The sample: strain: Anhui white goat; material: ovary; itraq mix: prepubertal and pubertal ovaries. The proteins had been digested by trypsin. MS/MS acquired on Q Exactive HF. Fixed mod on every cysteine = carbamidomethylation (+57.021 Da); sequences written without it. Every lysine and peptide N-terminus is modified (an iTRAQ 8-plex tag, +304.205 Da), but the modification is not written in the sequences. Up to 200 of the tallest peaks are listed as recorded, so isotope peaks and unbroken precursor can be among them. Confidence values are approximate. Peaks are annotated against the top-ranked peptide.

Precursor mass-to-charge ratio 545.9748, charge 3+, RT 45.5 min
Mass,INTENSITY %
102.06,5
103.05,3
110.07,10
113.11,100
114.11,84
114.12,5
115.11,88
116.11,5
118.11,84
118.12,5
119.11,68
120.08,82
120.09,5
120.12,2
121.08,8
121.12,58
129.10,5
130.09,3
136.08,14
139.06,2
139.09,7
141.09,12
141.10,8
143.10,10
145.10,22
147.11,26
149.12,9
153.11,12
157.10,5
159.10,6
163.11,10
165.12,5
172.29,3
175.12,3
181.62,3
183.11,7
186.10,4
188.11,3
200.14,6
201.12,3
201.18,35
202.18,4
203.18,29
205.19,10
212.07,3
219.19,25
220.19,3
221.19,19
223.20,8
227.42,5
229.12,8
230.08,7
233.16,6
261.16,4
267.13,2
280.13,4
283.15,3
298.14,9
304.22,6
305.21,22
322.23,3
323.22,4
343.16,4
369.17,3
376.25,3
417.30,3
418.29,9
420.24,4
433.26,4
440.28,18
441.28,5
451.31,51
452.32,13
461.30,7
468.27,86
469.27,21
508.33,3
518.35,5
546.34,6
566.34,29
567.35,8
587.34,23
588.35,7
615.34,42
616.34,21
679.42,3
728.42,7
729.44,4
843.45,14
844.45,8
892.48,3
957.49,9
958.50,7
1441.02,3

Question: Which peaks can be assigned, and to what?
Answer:
- y1 +K, 451.31
- y2 +D, 566.34
- y3 +L, 679.42
- b1 +Y, 468.27
- b2 +F, 615.34
- b3 +L, 728.42
- b4 +D, 843.45
- b5 +N, 957.49
- a1, 440.28
- a2, 587.34
- immonium Y, 136.08
- whole tag, 305.21
- tag reporter, 113.11
- tag reporter, 114.11
- tag reporter, 114.12
- tag reporter, 115.11
- tag reporter, 116.11
- tag reporter, 118.11
- tag reporter, 118.12
- tag reporter, 119.11
- tag reporter, 120.12
- tag reporter, 121.12
- a1 isotope, 441.28
- y1 isotope, 452.32
- b1 isotope, 469.27
- y2 isotope, 567.35
- a2 isotope, 588.35
- b2 isotope, 616.34
- b4 isotope, 844.45
- b5 isotope, 958.50

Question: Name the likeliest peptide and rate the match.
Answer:
1) YFLDNLDK, probability 99%

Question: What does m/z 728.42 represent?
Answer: m/z 728.42 is due to b3, that is, the first 3 residues (YFL), charge 1+.